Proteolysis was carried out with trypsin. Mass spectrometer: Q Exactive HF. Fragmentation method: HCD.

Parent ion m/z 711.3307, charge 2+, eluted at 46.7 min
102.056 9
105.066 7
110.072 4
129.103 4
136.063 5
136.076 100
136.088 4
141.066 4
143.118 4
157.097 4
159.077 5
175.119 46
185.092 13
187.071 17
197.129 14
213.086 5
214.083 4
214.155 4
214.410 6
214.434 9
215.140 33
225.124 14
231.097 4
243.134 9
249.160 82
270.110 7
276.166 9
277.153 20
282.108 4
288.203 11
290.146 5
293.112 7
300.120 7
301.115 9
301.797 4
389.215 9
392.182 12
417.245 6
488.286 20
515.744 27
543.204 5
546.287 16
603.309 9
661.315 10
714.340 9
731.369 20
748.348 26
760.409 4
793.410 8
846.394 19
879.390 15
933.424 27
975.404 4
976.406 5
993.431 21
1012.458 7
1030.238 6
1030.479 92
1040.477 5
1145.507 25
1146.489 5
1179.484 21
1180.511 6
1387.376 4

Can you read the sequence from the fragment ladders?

Precursor m/z 711.3307 at 2+ works out to 1420.647 Da neutral mass.

The y series is read from the C-terminus and starts from water plus a proton (19.018):
y1 175.119: +156.101 = R
y2 290.146: +115.027 = D
y3 389.215: +99.069 = V
y4 488.286: +99.071 = V
y5 603.309: +115.023 = D
y6 731.369: +128.060 = Q
y7 846.394: +115.025 = D
y8 933.424: +87.030 = S
y9 1030.479: +97.055 = P
y10 1145.507: +115.028 = D
Step from the last y ion to MH+: 276.15 = a gap that fits L/I + Y (order open)

The b ions, taken from the N-terminus, build up from a proton (1.007):
b2 277.153: +276.146 = a gap that fits L/I + Y (order open)
b3 392.182: +115.029 = D

From these steps alone: [276.146]DPSDQDVVDR.

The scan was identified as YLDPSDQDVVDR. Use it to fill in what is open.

276.146: YL, 276.147 by calculation
The whole peptide comes to 1420.647 Da, against 1420.647 measured.

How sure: 0.99
Identified fragments:
* 136.076 = Y immonium
* 1030.479 = y9
* 249.160 = a2
* 175.119 = y1
* 515.744 = y9++
* 933.424 = y8
* 1145.507 = y10
* 488.286 = y4
* 731.369 = y6
* 277.153 = b2
* 846.394 = y7
* 185.092 = internal PS
* 392.182 = b3
* 389.215 = y3
* 603.309 = y5
* 714.340 = y6-NH3
* 300.120 = internal DPS
* 213.086 = internal DP
* 543.204 = internal PSDQD
* 290.146 = y2
* 282.108 = internal DPS-H2O
* 157.097 = internal PS-CO